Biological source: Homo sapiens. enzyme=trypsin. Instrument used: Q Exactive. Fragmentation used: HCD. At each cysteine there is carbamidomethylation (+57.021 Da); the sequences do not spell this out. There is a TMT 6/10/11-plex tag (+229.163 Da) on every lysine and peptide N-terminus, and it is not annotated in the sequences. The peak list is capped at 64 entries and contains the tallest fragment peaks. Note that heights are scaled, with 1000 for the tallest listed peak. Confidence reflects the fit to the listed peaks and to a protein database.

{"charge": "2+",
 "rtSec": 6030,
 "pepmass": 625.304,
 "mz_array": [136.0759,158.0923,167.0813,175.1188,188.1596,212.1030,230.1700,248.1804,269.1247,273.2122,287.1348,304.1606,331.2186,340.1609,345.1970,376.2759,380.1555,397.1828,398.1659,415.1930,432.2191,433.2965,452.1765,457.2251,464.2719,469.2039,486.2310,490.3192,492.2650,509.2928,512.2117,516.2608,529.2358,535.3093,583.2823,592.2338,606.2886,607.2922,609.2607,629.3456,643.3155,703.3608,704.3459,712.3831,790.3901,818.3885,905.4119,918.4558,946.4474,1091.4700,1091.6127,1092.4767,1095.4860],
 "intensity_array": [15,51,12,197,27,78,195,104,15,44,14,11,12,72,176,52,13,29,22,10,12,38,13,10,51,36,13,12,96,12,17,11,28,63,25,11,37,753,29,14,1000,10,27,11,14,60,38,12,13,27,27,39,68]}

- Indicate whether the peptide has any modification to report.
  No, none to report.

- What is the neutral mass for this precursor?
  (m/z − 1.00728) × 2 = 1248.593 Da.

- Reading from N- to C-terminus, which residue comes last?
  Arginine, written R.

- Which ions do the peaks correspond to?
  m/z 643.3155: y5
m/z 607.2922: b3
m/z 175.1188: y1
m/z 230.1700: cleaved tag
m/z 345.1970: b1
m/z 492.2650: b2
m/z 212.1030: internal PN
m/z 340.1609: internal PNQ
m/z 818.3885: b5
m/z 464.2719: a2
m/z 158.0923: y1-NH3
m/z 905.4119: y7
m/z 469.2039: internal PNQE
m/z 529.2358: y4-NH3
m/z 704.3459: b4
m/z 790.3901: a5
m/z 287.1348: y2-NH3
m/z 946.4474: b6
m/z 432.2191: y3
m/z 918.4558: a6
m/z 304.1606: y2
m/z 415.1930: y3-NH3

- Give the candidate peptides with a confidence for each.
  {"DFDPNQER": 0.99}

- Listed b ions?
  b1, b2, b3, b4, b5 and b6.

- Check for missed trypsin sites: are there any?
  The peptide contains none.